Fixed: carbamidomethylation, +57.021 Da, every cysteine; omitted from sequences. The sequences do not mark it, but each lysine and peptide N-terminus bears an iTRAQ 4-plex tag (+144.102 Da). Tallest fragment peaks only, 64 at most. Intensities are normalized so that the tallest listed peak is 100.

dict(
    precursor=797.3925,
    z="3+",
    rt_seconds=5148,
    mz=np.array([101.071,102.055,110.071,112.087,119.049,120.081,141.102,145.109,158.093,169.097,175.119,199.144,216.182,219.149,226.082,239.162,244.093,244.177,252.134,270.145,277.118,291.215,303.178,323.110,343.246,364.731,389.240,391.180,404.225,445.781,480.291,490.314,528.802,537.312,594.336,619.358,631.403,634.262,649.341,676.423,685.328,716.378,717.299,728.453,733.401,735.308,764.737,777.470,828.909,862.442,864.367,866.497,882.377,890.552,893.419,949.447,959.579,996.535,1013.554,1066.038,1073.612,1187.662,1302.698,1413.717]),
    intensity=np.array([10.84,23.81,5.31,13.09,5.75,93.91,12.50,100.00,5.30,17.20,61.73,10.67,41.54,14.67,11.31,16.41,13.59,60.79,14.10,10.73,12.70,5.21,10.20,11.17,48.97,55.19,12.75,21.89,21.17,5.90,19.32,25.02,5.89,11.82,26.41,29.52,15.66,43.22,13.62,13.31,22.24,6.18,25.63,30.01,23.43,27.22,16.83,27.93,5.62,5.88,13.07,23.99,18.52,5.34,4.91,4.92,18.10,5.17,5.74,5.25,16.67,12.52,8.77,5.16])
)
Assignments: 145.109 intact tag, 120.081 imm(F), 175.119 y1, 244.177 b1, 343.246 b2, 216.182 a1, 619.358 b4, 777.470 y5, 594.336 y9-H3PO4²⁺, 490.314 b3, 102.055 imm(E), 733.401 b5, 404.225 y3, 480.291 y7-H3PO4²⁺, 959.579 y7-H3PO4, 764.737 p-H3PO4³⁺, 1073.612 y8-H3PO4, 244.093 internal-EN, 676.423 y4, 112.087 imm(R-NH3), 389.240 y5²⁺, 277.118 internal-FE, 1187.662 y9-H3PO4, 537.312 y8-H3PO4²⁺, 226.082 internal-EN-H2O, 101.071 imm(Q), 303.178 y2, 1302.698 y10-H3PO4, 716.378 b5-NH3, 445.781 y6²⁺, 862.442 b6, 890.552 y6, 158.093 y1-NH3
Potential peptides:
- VVFENEQDNNS(ph)LTKTQR (firm)
Calculated mass: 2389.1519 Da; Cleavages seen: 12 of 16; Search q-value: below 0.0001; Protein match: Bridge-like lipid transfer protein family member 1 (Bltp1, A2AAE1); Protein positions: 2745-2761; Order taken from the database: Q7-S11

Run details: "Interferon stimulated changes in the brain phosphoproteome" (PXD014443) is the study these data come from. The sample was prepared from Mus musculus. Conditions of this sample: material: primary astrocytes; extract: singly phosphorylated peptides; fraction: 2. Digestion was done with trypsin. The peptides were measured on Q Exactive.